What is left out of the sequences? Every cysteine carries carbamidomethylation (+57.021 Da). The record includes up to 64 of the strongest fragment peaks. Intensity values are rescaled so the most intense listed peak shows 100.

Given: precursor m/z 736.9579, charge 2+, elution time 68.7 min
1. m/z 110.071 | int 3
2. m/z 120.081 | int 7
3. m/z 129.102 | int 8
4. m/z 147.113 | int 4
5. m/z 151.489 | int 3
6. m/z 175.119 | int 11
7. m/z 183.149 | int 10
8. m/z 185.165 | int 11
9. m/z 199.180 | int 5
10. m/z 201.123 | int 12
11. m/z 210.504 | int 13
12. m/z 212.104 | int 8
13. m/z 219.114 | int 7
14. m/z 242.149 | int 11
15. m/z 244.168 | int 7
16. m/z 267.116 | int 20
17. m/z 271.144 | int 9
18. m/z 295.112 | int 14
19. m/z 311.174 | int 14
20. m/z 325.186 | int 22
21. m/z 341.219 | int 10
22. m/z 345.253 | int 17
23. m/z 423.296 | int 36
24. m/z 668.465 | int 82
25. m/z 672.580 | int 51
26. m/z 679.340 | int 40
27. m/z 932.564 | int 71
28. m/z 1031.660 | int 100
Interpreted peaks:
y1 +K 147.113
y3 +VV 345.253
y6 +PLI 668.465
y8 +TY 932.564
y9 +V 1031.660
b3 +IGA 242.149
y1-H2O 129.102
b4-H2O 325.186
internal TV 201.123
internal PLIV 423.296
Sequence: IGATVVTYPLIVVK, probability 90%
PTMs: none
Formula: C71H121N15O18
Theoretical neutral mass: 1471.9014 Da
Cleavages seen: 6 of 13
Source protein: Mitochondrial carrier protein (CHLRE_02g094250v5, A0A2K3E1H9)
Location: 310-323
Organism: Chlamydomonas reinhardtii
Measured neutral mass: 1471.901 Da
Stretches of unproven order: I1-A3, T4-V5, T7-Y8, P9-I11

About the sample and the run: In terms of species, the sample is from Chlamydomonas reinhardtii. Sample details: material: cells, membrane-enriched pellet; treatment: UV-B; time: 16 h; medium: High Salt Medium. Cleaved with trypsin. Which instrument? Q Exactive HF.